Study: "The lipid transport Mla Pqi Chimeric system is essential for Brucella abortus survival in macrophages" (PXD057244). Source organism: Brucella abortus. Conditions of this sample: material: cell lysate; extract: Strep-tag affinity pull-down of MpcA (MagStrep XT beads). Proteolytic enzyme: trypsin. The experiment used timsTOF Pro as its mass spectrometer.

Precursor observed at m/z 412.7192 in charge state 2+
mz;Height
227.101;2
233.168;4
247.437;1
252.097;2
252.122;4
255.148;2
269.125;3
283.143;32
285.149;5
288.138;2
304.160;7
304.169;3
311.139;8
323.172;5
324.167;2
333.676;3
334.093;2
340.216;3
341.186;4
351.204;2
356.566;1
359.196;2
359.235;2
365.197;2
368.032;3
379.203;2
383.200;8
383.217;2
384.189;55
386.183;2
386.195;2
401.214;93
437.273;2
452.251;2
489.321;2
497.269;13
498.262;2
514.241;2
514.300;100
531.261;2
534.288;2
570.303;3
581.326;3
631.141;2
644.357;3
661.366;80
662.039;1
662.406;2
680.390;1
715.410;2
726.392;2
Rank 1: YLAMAQK
Assignment confidence: 0.60
Not ruled out: none
Fragment assignments:
mz,ion
661.366,y6+
531.261,y5-NH3+